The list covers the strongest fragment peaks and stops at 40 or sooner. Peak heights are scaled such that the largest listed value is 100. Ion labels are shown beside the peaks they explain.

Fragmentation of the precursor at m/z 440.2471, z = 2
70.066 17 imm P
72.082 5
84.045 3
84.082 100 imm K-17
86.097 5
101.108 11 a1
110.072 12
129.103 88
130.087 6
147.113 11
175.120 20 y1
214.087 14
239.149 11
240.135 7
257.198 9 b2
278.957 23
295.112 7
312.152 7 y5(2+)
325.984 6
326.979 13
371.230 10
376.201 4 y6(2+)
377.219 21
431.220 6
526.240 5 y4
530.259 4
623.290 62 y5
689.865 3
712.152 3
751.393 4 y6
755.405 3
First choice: KKPGMYR
Estimated confidence: 0.95
Mods: none | Molecular formula: C39H66N12O9S | Mass error: +0.0 ppm | Matched intensity: 48% | Protein: Protein BTG3 (Btg3, P50615) | Protein positions: 191-197 | Observed mass: 878.480 Da

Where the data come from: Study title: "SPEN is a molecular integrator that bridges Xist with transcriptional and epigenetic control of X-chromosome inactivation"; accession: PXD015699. Organism of origin: Mus musculus. Sample details: material: nuclear extract; extract: GFP-trap immunoprecipitate. Proteins were subjected to digestion with trypsin. Note that the data were acquired on Q Exactive HF-X with HCD fragmentation.